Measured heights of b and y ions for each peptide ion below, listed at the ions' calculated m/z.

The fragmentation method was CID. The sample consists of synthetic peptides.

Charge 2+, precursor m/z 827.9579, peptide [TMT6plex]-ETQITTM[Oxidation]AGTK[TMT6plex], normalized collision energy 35
359.213  41 [b1]
376.276  38 [y1]
460.260  30 [b2]
477.323  17 [y2]
534.345  55 [y3]
588.319  78 [b3]
605.382  52 [y4]
648.855  3 [y10^2]
701.403  100 [b4]
752.417  29 [y5]
802.451  47 [b5]
853.465  20 [y6]
903.498  34 [b6]
954.513  70 [y7]
1050.534  21 [b7]
1067.597  28 [y8]
1121.571  22 [b8]
1178.592  8 [b9]
1195.655  11 [y9]
1279.640  15 [b10]
1296.703  29 [y10]

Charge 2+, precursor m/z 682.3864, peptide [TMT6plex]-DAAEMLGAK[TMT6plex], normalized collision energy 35
345.197  46 [b1]
376.276  49 [y1]
416.234  33 [b2]
447.313  19 [y2]
474.773  3 [y7^2]
487.271  36 [b3]
504.334  100 [y3]
510.291  1 [y8^2]
616.314  90 [b4]
617.418  66 [y4]
747.354  70 [b5]
748.459  79 [y5]
860.439  75 [b6]
877.501  37 [y6]
917.460  37 [b7]
948.539  42 [y7]
988.497  38 [b8]
1019.576  54 [y8]

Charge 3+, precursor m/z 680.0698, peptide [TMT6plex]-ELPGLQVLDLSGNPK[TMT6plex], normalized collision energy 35
359.213  3 [b1]
366.216  2 [y5^2]
376.276  33 [y1]
422.758  2 [y6^2]
472.297  23 [b2]
473.328  100 [y2]
480.272  3 [y7^2]
536.814  3 [y8^2]
569.350  5 [b3]
586.348  8 [y9^2]
587.371  22 [y3]
626.371  10 [b4]
644.393  37 [y4]
706.919  3 [y11^2]
731.425  17 [y5]
735.430  3 [y12^2]
739.455  7 [b5]
840.498  2 [y14^2]
844.509  3 [y6]
867.514  12 [b6]
959.536  7 [y7]
966.582  8 [b7]
1072.620  2 [y8]
1079.666  8 [b8]
1194.693  5 [b9]

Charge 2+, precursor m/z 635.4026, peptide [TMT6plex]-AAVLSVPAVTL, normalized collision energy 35
233.150  9 [y2]
332.218  2 [y3]
471.313  1 [b3]
500.308  89 [y5]
584.397  5 [b4]
599.376  3 [y6]
671.429  2 [b5]
686.408  2 [y7]
770.497  100 [b6]
938.587  7 [b8]
1037.656  28 [b9]

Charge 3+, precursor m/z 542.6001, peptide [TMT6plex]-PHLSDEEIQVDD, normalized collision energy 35
249.072  11 [y2]
332.703  1 [b4^2]
348.140  4 [y3]
390.216  5 [b5^2]
454.737  5 [b6^2]
464.282  4 [b2]
476.199  9 [y4]
519.259  13 [b7^2]
575.801  20 [b8^2]
577.366  4 [b3]
589.283  8 [y5]
639.830  79 [b9^2]
650.289  2 [y11^2]
664.398  5 [b4]
689.364  100 [b10^2]
718.325  1 [y6]
746.878  37 [b11^2]
847.368  2 [y7]

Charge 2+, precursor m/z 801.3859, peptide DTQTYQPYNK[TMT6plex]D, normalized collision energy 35
345.140  3 [b3]
446.188  10 [b4]
491.303  4 [y2]
497.264  2 [y6^2]
578.795  2 [y7^2]
605.346  9 [y3]
609.251  13 [b5]
629.319  3 [y8^2]
693.349  9 [y9^2]
734.867  63 [b10^2]
737.310  32 [b6]
743.872  15 [y10^2]
834.363  1 [b7]
865.462  100 [y5]
993.520  36 [y6]
997.426  4 [b8]
1111.469  2 [b9]
1156.584  8 [y7]
1257.631  4 [y8]

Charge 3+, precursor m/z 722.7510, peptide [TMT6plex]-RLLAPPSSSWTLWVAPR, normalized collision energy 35
272.172  9 [y2]
306.723  4 [b3^2]
342.242  5 [b4^2]
343.209  26 [y3]
371.224  3 [y6^2]
386.271  4 [b1]
390.768  19 [b5^2]
439.295  10 [b6^2]
442.277  31 [y4]
482.811  15 [b7^2]
499.355  4 [b2]
514.787  3 [y8^2]
526.327  15 [b8^2]
558.303  4 [y9^2]
569.843  32 [b9^2]
601.819  8 [y10^2]
612.439  12 [b3]
628.357  59 [y5]
645.336  18 [y11^2]
662.882  21 [b10^2]
683.477  51 [b4]
693.862  26 [y12^2]
713.406  100 [b11^2]
741.441  44 [y6]
742.388  32 [y13^2]
769.948  31 [b12^2]
777.907  6 [y14^2]
780.529  5 [b5]
834.449  3 [y15^2]
842.488  51 [y7]
862.988  38 [b13^2]
877.582  6 [b6]
890.991  10 [y16^2]
912.522  55 [b14^2]
948.041  18 [b15^2]
964.614  5 [b7]
996.567  24 [b16^2]
1028.568  17 [y8]
1051.646  5 [b8]
1115.600  12 [y9]
1138.678  6 [b9]
1202.632  6 [y10]
1289.664  13 [y11]
1324.757  3 [b10]
1386.716  5 [y12]
1425.805  1 [b11]
1483.769  5 [y13]

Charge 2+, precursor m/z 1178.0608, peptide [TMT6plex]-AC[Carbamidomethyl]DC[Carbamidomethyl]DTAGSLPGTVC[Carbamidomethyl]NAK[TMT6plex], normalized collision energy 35
376.276  3 [y1]
447.313  4 [y2]
461.238  2 [b2]
561.356  4 [y3]
576.265  23 [b3]
721.386  14 [y4]
736.296  3 [b4]
752.903  1 [y13^2]
820.455  6 [y5]
851.323  45 [b5]
921.503  5 [y6]
952.370  8 [b6]
978.524  6 [y7]
1023.407  14 [b7]
1075.577  100 [y8]
1080.429  10 [b8]
1167.461  3 [b9]
1188.661  7 [y9]
1275.693  6 [y10]
1280.545  36 [b10]
1332.714  12 [y11]
1377.598  1 [b11]
1403.751  6 [y12]
1434.619  2 [b12]
1504.799  25 [y13]
1535.667  3 [b13]
1619.826  2 [y14]
1634.735  4 [b14]
1779.857  10 [y15]
1794.766  2 [b15]
1894.884  1 [y16]
1908.809  2 [b16]
1979.846  3 [b17]

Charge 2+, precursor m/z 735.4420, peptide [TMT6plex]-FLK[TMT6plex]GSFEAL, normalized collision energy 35
377.239  5 [b1]
452.805  3 [b4^2]
490.323  3 [b2]
496.321  8 [b5^2]
547.326  1 [y8^2]
569.855  11 [b6^2]
634.376  100 [b7^2]
669.895  63 [b8^2]
847.581  3 [b3]
980.561  5 [y7]
1093.646  7 [y8]
1138.703  1 [b6]

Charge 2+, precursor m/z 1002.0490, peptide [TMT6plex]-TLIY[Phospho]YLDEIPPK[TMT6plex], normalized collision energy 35
331.218  3 [b1]
376.276  37 [y1]
444.302  5 [b2]
473.328  14 [y2]
557.386  6 [b3]
570.381  100 [y3]
683.465  13 [y4]
800.416  6 [b4]
812.508  15 [y5]
927.535  8 [y6]
963.479  8 [b5]
1040.619  3 [y7]
1076.563  10 [b6]
1191.590  33 [b7]
1203.682  4 [y8]
1320.633  33 [b8]
1433.717  97 [b9]
1446.712  4 [y9]
1530.769  2 [b10]
1559.796  3 [y10]
1672.880  2 [y11]

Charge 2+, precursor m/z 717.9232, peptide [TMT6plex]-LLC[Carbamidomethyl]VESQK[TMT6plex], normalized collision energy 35
343.254  71 [b1]
376.276  37 [y1]
456.338  54 [b2]
504.334  16 [y2]
591.366  83 [y3]
616.369  67 [b3]
715.437  2 [b4]
720.409  38 [y4]
819.477  48 [y5]
844.480  74 [b5]
931.512  19 [b6]
979.508  95 [y6]
1059.571  19 [b7]
1092.592  100 [y7]

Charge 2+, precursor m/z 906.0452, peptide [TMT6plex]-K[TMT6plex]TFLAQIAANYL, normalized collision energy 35
574.366  27 [b6^2]
587.428  2 [b1]
630.908  39 [b7^2]
666.426  57 [b8^2]
688.476  2 [b2]
701.945  47 [b9^2]
758.966  100 [b10^2]
792.425  2 [y7]
835.544  2 [b3]
840.498  49 [b11^2]
948.628  7 [b4]
1019.665  7 [b5]
1147.724  11 [b6]
1260.808  12 [b7]
1331.845  7 [b8]
1402.882  5 [b9]